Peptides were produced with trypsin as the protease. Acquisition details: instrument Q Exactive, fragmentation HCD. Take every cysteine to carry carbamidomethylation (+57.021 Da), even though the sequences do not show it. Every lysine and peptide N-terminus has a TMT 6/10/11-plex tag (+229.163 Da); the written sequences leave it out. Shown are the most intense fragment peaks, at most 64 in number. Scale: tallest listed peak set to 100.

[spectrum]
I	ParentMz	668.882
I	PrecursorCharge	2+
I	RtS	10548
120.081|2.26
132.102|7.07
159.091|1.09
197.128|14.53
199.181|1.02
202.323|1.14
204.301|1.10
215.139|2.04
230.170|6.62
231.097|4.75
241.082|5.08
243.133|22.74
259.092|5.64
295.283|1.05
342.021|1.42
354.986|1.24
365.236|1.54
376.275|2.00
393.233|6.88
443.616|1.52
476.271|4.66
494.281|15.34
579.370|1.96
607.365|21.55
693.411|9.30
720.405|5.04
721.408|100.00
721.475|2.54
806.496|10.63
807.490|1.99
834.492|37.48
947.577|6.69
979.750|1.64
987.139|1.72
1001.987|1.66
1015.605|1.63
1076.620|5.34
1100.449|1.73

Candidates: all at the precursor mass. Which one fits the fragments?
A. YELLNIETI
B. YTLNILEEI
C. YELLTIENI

Answer: B, YTLNILEEI.

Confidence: 99%
Peak assignments:
y(1): 132.102
internal-TL-H2O: 197.128
internal-TL: 215.139
tag ion: 230.170
internal-EE-CO: 231.097
internal-EE-H2O: 241.082
y(2)-H2O: 243.133
internal-EE: 259.092
a(1): 365.236
b(1): 393.233
b(2)-H2O: 476.271
b(2): 494.281
a(3): 579.370
b(3): 607.365
a(4): 693.411
b(4): 721.408
a(5): 806.496
b(5): 834.492
b(6): 947.577
b(7): 1076.620